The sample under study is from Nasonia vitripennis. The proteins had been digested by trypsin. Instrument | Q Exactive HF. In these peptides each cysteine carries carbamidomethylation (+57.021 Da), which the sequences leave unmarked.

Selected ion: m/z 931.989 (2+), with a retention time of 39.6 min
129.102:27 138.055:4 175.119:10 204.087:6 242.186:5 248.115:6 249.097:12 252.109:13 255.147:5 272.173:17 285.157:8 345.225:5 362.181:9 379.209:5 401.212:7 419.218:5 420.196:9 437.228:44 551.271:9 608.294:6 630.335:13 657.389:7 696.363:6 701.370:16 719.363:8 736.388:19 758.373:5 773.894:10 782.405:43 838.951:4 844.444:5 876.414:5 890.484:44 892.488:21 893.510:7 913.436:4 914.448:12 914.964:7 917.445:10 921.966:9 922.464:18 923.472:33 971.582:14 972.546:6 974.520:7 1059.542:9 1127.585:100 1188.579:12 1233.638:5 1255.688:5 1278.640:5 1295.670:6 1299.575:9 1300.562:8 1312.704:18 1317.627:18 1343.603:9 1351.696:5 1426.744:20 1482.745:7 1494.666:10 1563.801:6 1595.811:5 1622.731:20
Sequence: WIHNGKPISEAPFNPR
Chance of being right: 99%
PTMs: none
Chemical formula: C86H127N25O22
Monoisotopic mass: 1861.9588 Da
Explained intensity: 52%
Bonds covered: 11 of 15
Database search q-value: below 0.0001
Neutral mass: 1861.963 Da
Ions assigned: y1+ 175.119 | y2+ 272.173 | y5+ 630.335 | y6+ 701.370 | y8+ 917.445 | y10+ 1127.585 | y11+ 1255.688 | y12+ 1312.704 | y13+ 1426.744 | y14+ 1563.801 | y14++ 782.405 | y15++ 838.951 | b3+ 437.228 | b4+ 551.271 | b5+ 608.294 | b6+ 736.388 | b11+ 1233.638 | y2-NH3+ 255.147 | y12-NH3+ 1295.670 | y14-NH3++ 773.894 | b3-H2O+ 419.218 | b6-NH3+ 719.363 | precursor-NH3++ 923.472 | internal-HN 252.109